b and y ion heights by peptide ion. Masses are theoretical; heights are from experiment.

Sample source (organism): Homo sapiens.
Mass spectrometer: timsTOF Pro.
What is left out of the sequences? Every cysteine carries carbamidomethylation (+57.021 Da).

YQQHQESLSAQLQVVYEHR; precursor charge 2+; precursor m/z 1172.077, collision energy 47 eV
Peak: 292.1292 / 675 b2
Peak: 685.3052 / 850 b5
Peak: 703.3522 / 650 y5
Peak: 814.3478 / 783 b6
Peak: 930.4792 / 458 y7
Peak: 1172.5331 / 1000 b10
Peak: 1242.6589 / 633 y10
Peak: 1300.5917 / 342 b11

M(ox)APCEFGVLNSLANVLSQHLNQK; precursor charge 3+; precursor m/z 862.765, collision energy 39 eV
Peak: 389.2143 / 948 y3
Peak: 484.2696 / 1000 y8²⁺
Peak: 502.2984 / 469 y4
Peak: 682.8859 / 626 y12²⁺
Peak: 752.2742 / 887 b6
Peak: 854.4479 / 756 y7
Peak: 908.3641 / 200 b8
Peak: 967.5320 / 513 y8
Peak: 991.5446 / 887 y18²⁺
Peak: 1021.4482 / 669 b9
Peak: 1056.0658 / 861 y19²⁺
Peak: 1180.6433 / 931 y10
Peak: 1184.6075 / 887 y21²⁺
Peak: 1222.5231 / 209 b11
Peak: 1251.6804 / 748 y11

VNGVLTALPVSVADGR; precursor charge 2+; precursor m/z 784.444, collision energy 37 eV
Peak: 214.1186 / 23 b2
Peak: 232.1404 / 13 y2
Peak: 271.1401 / 25 b3
Peak: 347.1674 / 26 y3
Peak: 370.2085 / 30 b4
Peak: 418.2045 / 37 y4
Peak: 483.2926 / 93 b5
Peak: 517.2729 / 38 y5
Peak: 584.3402 / 22 b6
Peak: 604.3049 / 64 y6
Peak: 655.3774 / 74 b7
Peak: 703.3734 / 23 y7
Peak: 768.4614 / 72 b8
Peak: 800.4261 / 1000 y8
Peak: 865.5142 / 15 b9
Peak: 913.5101 / 171 y9
Peak: 964.5826 / 10 b10
Peak: 984.5472 / 173 y10
Peak: 1051.6146 / 6 b11
Peak: 1085.5950 / 219 y11
Peak: 1150.6830 / 7 b12
Peak: 1198.6790 / 196 y12
Peak: 1221.7201 / 2 b13
Peak: 1297.7474 / 10 y13
Peak: 1336.7471 / 3 b14
Peak: 1354.7689 / 7 y14
Peak: 1468.8118 / 5 y15

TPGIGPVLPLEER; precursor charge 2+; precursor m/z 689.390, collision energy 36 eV
Peak: 256.1292 / 721 b3
Peak: 304.1616 / 626 y2
Peak: 369.2133 / 857 b4
Peak: 426.2347 / 694 b5
Peak: 622.3559 / 694 b7
Peak: 643.3409 / 1000 y5
Peak: 735.4399 / 68 b8
Peak: 756.4250 / 646 y6
Peak: 855.4935 / 442 y7
Peak: 952.5462 / 789 y8
Peak: 1009.5677 / 749 y9
Peak: 1122.6517 / 286 y10
Peak: 1179.6732 / 469 y11